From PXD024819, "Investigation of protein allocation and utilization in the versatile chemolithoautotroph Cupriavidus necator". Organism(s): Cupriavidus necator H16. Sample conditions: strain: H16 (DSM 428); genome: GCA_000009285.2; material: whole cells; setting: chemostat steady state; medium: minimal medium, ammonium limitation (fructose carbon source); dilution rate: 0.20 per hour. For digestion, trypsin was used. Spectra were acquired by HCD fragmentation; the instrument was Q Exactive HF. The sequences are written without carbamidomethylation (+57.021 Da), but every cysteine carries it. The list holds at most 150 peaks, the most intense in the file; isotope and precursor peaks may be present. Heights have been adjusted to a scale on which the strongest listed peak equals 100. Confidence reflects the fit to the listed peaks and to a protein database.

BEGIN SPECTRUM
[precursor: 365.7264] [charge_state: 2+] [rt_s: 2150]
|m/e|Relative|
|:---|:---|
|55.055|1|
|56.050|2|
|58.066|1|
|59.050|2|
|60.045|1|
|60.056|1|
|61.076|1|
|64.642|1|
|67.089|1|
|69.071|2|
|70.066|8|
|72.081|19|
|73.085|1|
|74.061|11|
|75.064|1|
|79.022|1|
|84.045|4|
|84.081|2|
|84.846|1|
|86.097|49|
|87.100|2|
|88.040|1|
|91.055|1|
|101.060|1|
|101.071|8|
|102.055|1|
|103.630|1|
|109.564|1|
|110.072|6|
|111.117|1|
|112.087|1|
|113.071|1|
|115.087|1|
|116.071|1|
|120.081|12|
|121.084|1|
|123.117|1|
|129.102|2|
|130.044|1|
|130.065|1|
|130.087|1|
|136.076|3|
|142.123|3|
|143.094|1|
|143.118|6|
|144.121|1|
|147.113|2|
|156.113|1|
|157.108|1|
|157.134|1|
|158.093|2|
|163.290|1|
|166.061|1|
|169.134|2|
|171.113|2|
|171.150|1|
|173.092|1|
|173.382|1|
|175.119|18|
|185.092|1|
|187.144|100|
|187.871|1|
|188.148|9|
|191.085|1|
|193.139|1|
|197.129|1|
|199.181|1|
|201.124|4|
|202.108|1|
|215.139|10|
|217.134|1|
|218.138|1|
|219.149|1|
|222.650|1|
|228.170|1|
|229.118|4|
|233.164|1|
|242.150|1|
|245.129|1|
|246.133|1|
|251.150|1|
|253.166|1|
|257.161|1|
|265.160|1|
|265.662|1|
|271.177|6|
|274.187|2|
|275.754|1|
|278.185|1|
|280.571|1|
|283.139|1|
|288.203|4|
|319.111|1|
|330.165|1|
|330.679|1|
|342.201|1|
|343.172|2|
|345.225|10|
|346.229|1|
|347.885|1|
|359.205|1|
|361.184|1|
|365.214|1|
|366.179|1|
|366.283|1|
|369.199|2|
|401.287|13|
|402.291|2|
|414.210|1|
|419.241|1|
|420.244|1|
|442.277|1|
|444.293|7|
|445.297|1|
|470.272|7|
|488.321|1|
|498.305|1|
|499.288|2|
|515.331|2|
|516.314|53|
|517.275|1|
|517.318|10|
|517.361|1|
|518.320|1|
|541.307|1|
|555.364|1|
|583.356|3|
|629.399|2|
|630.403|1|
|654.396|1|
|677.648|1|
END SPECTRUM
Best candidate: TIAQLGK
Assignment confidence: leaning
Observed mass: 729.438 Da
Assigned peaks: {"147.113": "y1", "516.314": "y5", "629.399": "y6", "215.139": "b2", "129.102": "y1-H2O", "130.087": "y1-NH3", "499.288": "y5-NH3", "197.129": "b2-H2O", "74.061": "a1", "187.144": "a2", "143.118": "int(LG-CO)", "171.113": "int(LG)", "242.150": "int(QL)", "84.045": "imm(Q-NH3)", "84.081": "imm(K-NH3)", "86.097": "imm(L/I)", "101.071": "imm(Q)", "75.064": "a1 iso1", "87.100": "imm(L/I) iso1", "144.121": "int(LG-CO) iso1", "188.148": "a2 iso1", "517.318": "y5 iso1", "518.320": "y5 iso2", "630.403": "y6 iso1"}